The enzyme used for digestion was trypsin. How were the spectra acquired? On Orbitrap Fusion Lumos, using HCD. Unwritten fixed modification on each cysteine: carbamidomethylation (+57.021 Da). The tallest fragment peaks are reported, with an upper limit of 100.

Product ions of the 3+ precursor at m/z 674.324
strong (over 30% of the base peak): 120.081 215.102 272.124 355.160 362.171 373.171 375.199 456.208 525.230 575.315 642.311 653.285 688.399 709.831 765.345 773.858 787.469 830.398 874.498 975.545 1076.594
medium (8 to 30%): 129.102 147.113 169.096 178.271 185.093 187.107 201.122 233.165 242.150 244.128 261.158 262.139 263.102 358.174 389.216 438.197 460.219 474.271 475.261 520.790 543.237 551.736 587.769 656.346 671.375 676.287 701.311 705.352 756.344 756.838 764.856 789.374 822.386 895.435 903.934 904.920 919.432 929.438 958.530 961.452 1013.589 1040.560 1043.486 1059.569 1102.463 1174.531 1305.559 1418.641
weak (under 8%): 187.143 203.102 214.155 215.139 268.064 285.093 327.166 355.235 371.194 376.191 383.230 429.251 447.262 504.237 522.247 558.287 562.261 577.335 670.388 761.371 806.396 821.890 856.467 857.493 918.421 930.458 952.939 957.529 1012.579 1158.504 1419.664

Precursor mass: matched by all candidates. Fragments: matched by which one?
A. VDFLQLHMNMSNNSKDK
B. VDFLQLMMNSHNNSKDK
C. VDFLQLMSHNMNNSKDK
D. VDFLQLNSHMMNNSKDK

Option: B; peptide: VDFLQLMMNSHNNSKDK. Number of matched b and y ions: 14 for A, 19 for B, 16 for C and 14 for D.

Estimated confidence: 99%
Identified fragments:
imm F	120.081
y_1-H2O	129.102
y_1	147.113
a_2	187.107
b_2	215.102
y_2-H2O	244.128
y_2	262.139
int. LQL	355.235
b_3	362.171
int. FLQ	389.216
a_4	447.262
b_4	475.261
y_9 2+	522.247
y_10 2+	587.769
y_11 2+	653.285
y_12-NH3 2+	701.311
y_6	705.352
y_12 2+	709.831
y_13-H2O 2+	764.856
y_13-NH3 2+	765.345
y_13 2+	773.858
y_14-NH3 2+	821.890
y_14-NH3 2+ isotope	822.386
y_14 2+	830.398
y_15 2+	903.934
y_8	929.438
y_16-NH3 2+	952.939
y_16 2+	961.452
y_9	1043.486
y_10	1174.531
y_11	1305.559
y_12	1418.641